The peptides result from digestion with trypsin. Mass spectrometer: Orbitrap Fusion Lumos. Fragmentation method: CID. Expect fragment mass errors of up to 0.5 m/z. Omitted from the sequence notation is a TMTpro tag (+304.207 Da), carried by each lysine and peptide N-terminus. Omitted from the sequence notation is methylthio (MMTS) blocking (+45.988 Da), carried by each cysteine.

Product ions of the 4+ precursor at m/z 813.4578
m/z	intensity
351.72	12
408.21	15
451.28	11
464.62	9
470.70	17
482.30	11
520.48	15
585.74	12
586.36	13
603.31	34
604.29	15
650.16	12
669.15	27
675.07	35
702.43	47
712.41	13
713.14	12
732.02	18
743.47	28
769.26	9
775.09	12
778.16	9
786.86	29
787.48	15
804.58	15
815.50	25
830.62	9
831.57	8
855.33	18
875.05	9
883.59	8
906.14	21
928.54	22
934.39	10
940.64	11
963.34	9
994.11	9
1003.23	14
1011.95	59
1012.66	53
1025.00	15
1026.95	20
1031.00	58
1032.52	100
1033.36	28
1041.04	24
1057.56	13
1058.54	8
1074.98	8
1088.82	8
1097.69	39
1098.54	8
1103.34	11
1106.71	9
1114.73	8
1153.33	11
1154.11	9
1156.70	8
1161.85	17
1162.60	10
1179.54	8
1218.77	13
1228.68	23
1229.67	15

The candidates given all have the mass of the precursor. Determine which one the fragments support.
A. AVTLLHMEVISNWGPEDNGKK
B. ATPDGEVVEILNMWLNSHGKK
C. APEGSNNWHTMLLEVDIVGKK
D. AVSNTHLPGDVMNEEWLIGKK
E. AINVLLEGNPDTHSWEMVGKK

Option E, AINVLLEGNPDTHSWEMVGKK. Matched b and y ions: 10 for A, 9 for B, 8 for C, 7 for D and 30 for E.

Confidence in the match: 0.99
Labelled peaks: 451.28 [y1], 603.31 [b3], 604.29 [b3 13C], 675.07 [y12^3+], 702.43 [b4], 743.47 [y7^2+], 815.50 [b5], 883.59 [y2], 906.14 [y10^2+], 928.54 [b6], 940.64 [y3], 1011.95 [y12^2+], 1032.52 [b16-18^2+ or b16-17^2+], 1041.04 [b16^2+], 1057.56 [b7], 1058.54 [b7 13C], 1088.82 [y14-18^2+], 1097.69 [y14^2+], 1106.71 [b17^2+], 1114.73 [b8], 1162.60 [y15^2+], 1218.77 [y16^2+], 1228.68 [b9], 1229.67 [b9 13C]